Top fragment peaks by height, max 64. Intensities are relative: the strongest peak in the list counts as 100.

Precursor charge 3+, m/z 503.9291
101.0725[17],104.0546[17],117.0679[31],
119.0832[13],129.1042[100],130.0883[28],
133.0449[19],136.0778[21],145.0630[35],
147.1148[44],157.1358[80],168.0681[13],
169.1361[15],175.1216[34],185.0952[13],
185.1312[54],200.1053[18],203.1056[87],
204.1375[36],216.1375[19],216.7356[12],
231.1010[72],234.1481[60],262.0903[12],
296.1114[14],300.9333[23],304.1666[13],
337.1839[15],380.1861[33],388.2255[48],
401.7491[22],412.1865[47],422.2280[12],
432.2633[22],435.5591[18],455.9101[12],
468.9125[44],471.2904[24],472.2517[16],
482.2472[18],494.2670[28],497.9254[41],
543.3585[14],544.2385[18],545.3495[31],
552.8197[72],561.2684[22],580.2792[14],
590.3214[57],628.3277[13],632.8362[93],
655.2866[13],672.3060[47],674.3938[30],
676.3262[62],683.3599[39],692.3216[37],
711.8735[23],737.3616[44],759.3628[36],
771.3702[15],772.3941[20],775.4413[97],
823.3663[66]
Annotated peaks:
imm. Q 101.0725
a2 117.0679
y1-18 129.1042
y1-17 130.0883
imm. C(cam) 133.0449
imm. Y 136.0778
b2 145.0630
y1 147.1148
y2-18 216.1375
y2 234.1481
y10^3 422.2280
y11^3 455.9101
y8^2 471.2904
precursor-18^3 497.9254
y5 543.3585
y9^2 552.8197
b10-18^2 580.2792
y10^2 632.8362
y11^2 683.3599
y12^2 711.8735
Likeliest peptide: SGTC[Carbamidomethyl]YNQRPIVSK
Conf.: near certain
Share of listed intensity explained: 33%
Bonds covered: 8 of 12
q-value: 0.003
Neutral mass: 1508.765 Da
Specificity: one end was not made by the enzyme
Order not fixed by the main ion series: N6-R8, P9-V11

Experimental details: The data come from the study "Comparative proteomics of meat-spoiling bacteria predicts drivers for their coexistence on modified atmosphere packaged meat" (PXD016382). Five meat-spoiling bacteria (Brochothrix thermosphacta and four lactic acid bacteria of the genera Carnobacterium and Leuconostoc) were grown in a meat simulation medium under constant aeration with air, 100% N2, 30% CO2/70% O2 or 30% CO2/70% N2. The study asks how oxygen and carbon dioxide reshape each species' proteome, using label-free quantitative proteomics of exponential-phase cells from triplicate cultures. Sample conditions: material: bacterial cells; medium: meat simulation medium; time: exponential growth phase. Enzyme: trypsin. The instrument was Q Exactive HF-X, and the fragmentation method was HCD.